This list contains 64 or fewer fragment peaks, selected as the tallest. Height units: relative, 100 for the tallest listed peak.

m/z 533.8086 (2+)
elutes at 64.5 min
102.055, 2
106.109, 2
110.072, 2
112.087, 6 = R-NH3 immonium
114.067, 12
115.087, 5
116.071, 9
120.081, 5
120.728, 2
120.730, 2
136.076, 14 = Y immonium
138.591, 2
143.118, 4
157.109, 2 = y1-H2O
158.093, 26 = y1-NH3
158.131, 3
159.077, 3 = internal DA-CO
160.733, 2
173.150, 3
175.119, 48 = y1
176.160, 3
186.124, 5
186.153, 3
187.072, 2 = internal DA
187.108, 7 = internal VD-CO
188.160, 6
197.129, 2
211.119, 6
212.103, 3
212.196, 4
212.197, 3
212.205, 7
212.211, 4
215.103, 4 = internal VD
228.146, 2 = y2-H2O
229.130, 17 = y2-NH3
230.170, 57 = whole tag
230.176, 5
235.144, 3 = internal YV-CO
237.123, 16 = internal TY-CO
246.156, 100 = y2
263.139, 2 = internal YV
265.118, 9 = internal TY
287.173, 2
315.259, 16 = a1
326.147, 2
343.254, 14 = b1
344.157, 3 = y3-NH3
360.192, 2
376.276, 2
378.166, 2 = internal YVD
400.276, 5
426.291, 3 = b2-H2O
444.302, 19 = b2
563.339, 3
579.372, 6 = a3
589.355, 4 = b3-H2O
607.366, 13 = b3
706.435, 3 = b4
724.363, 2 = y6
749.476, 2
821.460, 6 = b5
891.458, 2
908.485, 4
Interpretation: [TMT6plex]-ITYVDAR (prob. 0.99)
PTMs: a TMT 6/10/11-plex tag on the N-terminus | Chemical formula: C45[13C]4H80N11[15N]O14 | Mass error: +0.5 ppm | From protein: Probable ribosome biogenesis protein RLP24 (RpL24-like, Q9VGN9) | Precursor neutral mass: 1065.603 Da | Order taken from the database: none

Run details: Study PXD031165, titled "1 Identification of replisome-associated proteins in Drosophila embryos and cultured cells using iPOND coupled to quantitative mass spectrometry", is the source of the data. The sample under study is from Drosophila melanogaster. iPOND (isolation of proteins on nascent DNA) coupled to TMT quantitative proteomics was used to identify replication fork-associated proteins in post-MZT Drosophila embryos and cultured S2 cells. EdU pulse-labelled samples were compared with thymidine chase controls across biological replicates multiplexed in one TMT experiment per system. Conditions of this sample: material: whole embryos; time: 3-5 h after egg laying (post-MZT); extract: iPOND streptavidin pull-down of EdU-labelled nascent chromatin; multiplexed conditions: EdU pulse and thymidine chase replicates. Proteins were proteolysed with trypsin. These are HCD spectra.